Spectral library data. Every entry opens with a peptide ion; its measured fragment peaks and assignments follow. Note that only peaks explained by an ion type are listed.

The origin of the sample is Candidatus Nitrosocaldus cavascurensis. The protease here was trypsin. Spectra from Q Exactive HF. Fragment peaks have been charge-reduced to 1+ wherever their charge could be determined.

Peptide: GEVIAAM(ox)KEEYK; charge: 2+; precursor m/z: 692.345
<pre>
	[129.102,154] <y1-H2O>
	[130.086,78] <y1-NH3>
	[136.076,109] <imm Y>
	[147.113,201] <y1>
	[159.076,143] <a2>
	[185.129,45] <internal-IA>
	[185.165,133] <internal-VI-CO>
	[187.071,677] <b2>
	[213.160,69] <internal-VI>
	[229.120,45] <internal-EV>
	[258.145,187] <a3>
	[286.140,999] <b3>
	[310.176,230] <y2>
	[371.228,63] <a4>
	[399.224,112] <b4>
	[421.207,61] <y3-H2O>
	[470.260,40] <b5>
	[476.217,49] <internal-AM(ox)KE>
	[568.259,109] <y4>
	[696.354,71] <y5>
	[779.395,100] <y6-CH4SO>
	[843.395,83] <y6>
	[850.433,207] <y7-CH4SO>
	[896.418,48] <y7-H2O>
	[914.428,346] <y7>
	[921.465,521] <y8-CH4SO>
	[985.465,896] <y8>
	[1034.551,180] <y9-CH4SO>
	[1074.506,52] <b10>
	[1098.553,530] <y9>
	[1133.623,117] <y10-CH4SO>
	[1197.621,145] <y10>
</pre>
Confidence in the match: 0.99

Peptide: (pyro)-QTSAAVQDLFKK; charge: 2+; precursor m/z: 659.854
<pre>
	[101.071,254] <imm Q>
	[120.081,140] <imm F>
	[129.102,379] <y1-H2O>
	[130.086,119] <y1-NH3>
	[131.081,42] <internal-SA-CO>
	[143.118,89] <internal-AV-CO>
	[147.112,234] <y1>
	[159.076,60] <internal-SA>
	[171.112,44] <internal-AV>
	[195.077,45] <b2-H2O>
	[212.103,72] <internal-SAA-H2O>
	[229.120,38] <internal-DL>
	[230.113,60] <internal-SAA>
	[275.207,115] <y2>
	[276.169,91] <internal-FK>
	[282.108,133] <b3-H2O>
	[300.118,178] <b3>
	[343.160,196] <a4>
	[353.145,355] <b4-H2O>
	[371.155,999] <b4>
	[414.199,101] <a5>
	[422.275,136] <y3>
	[439.259,84] <y7++>
	[442.192,720] <b5>
	[510.297,100] <y9++>
	[535.360,134] <y4>
	[541.260,183] <b6>
	[553.815,65] <y10++>
	[650.386,197] <y5>
	[760.434,66] <y6-H2O>
	[761.420,130] <y6-NH3>
	[778.446,622] <y6>
	[877.513,590] <y7>
	[948.550,580] <y8>
	[1019.587,106] <y9>
</pre>
Confidence in the match: 0.99

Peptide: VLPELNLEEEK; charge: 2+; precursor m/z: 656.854
<pre>
	[102.055,10] <imm E>
	[129.102,35] <y1-H2O>
	[147.113,60] <y1>
	[185.165,273] <a2>
	[199.107,151] <internal-PE-CO>
	[213.159,94] <b2>
	[227.102,183] <internal-PE>
	[228.134,17] <internal-LN>
	[258.145,26] <y2-H2O>
	[276.155,46] <y2>
	[340.186,46] <internal-LPE>
	[341.215,14] <internal-LNL>
	[387.186,25] <y3-H2O>
	[405.197,18] <y3>
	[454.231,22] <internal-PELN>
	[534.240,37] <y4>
	[541.772,22] <y9-H2O++>
	[567.313,25] <internal-PELNL>
	[607.318,14] <y10++>
	[647.324,41] <y5>
	[696.357,37] <internal-PELNLE>
	[761.366,104] <y6>
	[874.452,324] <y7>
	[1003.494,173] <y8>
	[1083.522,44] <y9-NH3>
	[1100.546,999] <y9>
</pre>
Confidence in the match: 0.99

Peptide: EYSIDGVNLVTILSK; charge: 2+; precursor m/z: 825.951
<pre>
	[129.102,76] <y1-H2O>
	[130.086,42] <y1-NH3>
	[136.076,168] <imm Y>
	[147.113,84] <y1>
	[173.128,352] <internal-SI-CO>
	[201.124,177] <internal-SI>
	[215.139,33] <internal-TI>
	[228.134,59] <internal-NL>
	[229.118,45] <internal-ID>
	[234.145,252] <y2>
	[265.118,999] <a2>
	[275.103,194] <b2-H2O>
	[286.140,52] <internal-IDG>
	[293.113,337] <b2>
	[316.150,127] <internal-SID>
	[327.202,43] <internal-VNL>
	[347.230,264] <y3>
	[362.135,595] <b3-H2O>
	[380.145,228] <b3>
	[384.224,58] <internal-GVNL>
	[386.168,38] <internal-DGVN>
	[428.249,53] <internal-NLVT>
	[460.312,212] <y4>
	[475.217,97] <b4-H2O>
	[561.361,485] <y5>
	[660.428,284] <y6>
	[746.338,52] <b7-H2O>
	[773.514,112] <y7>
	[887.555,580] <y8>
	[973.460,45] <b9-H2O>
	[986.620,144] <y9>
	[1043.647,608] <y10>
	[1140.656,34] <y11-H2O>
	[1158.673,939] <y11>
	[1271.753,142] <y12>
	[1358.784,321] <y13>
</pre>
Confidence in the match: 0.99